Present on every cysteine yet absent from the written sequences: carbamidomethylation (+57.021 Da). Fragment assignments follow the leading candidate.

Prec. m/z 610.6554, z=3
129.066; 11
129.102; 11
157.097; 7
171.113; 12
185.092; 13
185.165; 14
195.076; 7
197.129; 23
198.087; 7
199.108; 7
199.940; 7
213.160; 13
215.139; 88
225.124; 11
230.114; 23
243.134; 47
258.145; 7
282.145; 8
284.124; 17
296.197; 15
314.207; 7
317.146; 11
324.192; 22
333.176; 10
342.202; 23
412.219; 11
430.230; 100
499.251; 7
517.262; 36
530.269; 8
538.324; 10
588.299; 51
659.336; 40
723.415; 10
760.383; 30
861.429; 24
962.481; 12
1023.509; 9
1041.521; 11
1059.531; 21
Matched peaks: y3 +GEK = 333.176 | y4 +P = 430.230 | y5 +S = 517.262 | y6 +A = 588.299 | y7 +A = 659.336 | y8 +T = 760.383 | y9 +T = 861.429 | y10 +T = 962.481 | y11 +P = 1059.531 | y11 2+ = 530.269 | b2 +EI = 243.134 | b3 +V = 342.202 | y1-H2O = 129.102 | y2-H2O = 258.145 | y4-H2O = 412.219 | y5-H2O = 499.251 | y11-H2O = 1041.521 | b2-H2O = 225.124 | b3-H2O = 324.192 | b5-H2O = 538.324 | a2 = 215.139 | a3 = 314.207 | internal SP-CO = 157.097 | internal PT-CO = 171.113 | internal SP = 185.092 | internal IV-CO = 185.165 | internal PT = 199.108 | internal IV = 213.160 | internal TQ = 230.114 | internal PGE = 284.124 | internal TQS = 317.146
Candidate peptides:
- EIVLTQSPTTTAASPGEK, probability 99%
PTMs: none; Formula: C78H132N20O30; Monoisotopic mass: 1828.9418 Da; Intensity explained: 88%; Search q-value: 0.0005; Organism: Rattus norvegicus; Order not shown by the fragments: E1-I2, L4-S7, G16-K18

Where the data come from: The biological material was derived from Rattus norvegicus. Conditions of this sample: method: nanoLC-MS/MS, data-dependent acquisition, label-free. The protein sample was treated with trypsin for digestion.